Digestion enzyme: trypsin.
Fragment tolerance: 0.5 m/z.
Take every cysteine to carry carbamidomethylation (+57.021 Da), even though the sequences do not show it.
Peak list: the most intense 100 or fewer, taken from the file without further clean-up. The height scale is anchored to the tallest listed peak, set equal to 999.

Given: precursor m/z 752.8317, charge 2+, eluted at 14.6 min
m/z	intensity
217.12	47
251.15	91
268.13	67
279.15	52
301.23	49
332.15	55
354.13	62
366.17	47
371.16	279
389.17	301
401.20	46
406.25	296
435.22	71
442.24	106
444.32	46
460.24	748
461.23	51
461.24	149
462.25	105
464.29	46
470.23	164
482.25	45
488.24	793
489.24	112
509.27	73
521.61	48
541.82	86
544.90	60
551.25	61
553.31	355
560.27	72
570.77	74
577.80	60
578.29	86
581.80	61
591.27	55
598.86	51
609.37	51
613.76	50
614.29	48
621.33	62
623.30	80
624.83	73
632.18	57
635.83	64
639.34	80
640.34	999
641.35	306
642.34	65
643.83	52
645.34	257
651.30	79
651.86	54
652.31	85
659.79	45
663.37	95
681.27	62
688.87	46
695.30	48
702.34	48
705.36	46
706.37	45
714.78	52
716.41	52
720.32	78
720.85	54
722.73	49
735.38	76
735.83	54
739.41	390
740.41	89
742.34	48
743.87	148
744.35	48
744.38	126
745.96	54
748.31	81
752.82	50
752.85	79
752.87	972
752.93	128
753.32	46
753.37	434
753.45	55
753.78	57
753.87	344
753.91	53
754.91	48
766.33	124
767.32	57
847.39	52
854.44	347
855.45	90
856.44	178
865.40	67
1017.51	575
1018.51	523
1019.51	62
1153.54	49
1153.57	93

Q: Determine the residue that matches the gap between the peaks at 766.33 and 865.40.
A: Subtraction gives 99.07, which matches the residue mass of valine (V) (99.07).

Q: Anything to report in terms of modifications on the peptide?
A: No, there is none to report.

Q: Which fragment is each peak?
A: 217.12 (b2), 301.23 (y3-H2O), 332.15 (b3), 371.16 (b4-H2O), 389.17 (b4), 406.25 (y4), 460.24 (a5), 470.23 (b5-H2O), 488.24 (b5), 489.24 (b5 iso1), 553.31 (y5), 578.29 (y11-H2O++), 623.30 (a6 or y6-NH3), 640.34 (y6), 641.35 (y6 iso1), 651.30 (b6), 739.41 (y7), 740.41 (y7 iso1), 743.87 (p-H2O++), 748.31 (b7-H2O), 766.33 (b7), 767.32 (b7 iso1), 847.39 (b8-H2O), 854.44 (y8), 855.45 (y8 iso1), 865.40 (b8), 1017.51 (y9)

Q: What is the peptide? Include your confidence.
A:
- SEDGVYDVSFSSGR | almost certain